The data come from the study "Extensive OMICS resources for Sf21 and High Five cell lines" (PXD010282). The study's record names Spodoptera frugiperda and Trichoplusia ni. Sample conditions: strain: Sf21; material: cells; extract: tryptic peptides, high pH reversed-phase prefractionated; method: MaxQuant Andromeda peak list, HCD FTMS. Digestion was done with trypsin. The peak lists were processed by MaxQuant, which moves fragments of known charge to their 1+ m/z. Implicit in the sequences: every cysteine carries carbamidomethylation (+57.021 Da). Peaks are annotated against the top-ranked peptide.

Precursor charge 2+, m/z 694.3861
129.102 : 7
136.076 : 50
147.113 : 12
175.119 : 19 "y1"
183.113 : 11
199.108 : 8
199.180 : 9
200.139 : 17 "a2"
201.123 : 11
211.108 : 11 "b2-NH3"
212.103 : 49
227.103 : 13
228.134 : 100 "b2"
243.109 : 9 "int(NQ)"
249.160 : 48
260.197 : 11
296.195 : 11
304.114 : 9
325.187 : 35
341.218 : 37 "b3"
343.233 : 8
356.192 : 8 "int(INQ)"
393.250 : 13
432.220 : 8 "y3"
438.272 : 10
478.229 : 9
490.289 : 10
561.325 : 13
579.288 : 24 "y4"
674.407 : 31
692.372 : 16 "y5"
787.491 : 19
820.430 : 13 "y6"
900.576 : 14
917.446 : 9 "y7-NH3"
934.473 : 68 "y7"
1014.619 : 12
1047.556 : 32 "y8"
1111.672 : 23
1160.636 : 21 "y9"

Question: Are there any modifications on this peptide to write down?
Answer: No, none.

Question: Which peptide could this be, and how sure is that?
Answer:
#1 INLINQIFQER	very high

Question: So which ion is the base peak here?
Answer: The signal at m/z 228.134 corresponds to b2, namely the first 2 residues (IN), charge 1+.

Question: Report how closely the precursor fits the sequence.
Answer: Theoretical m/z 694.3883; mass error -3.1 ppm.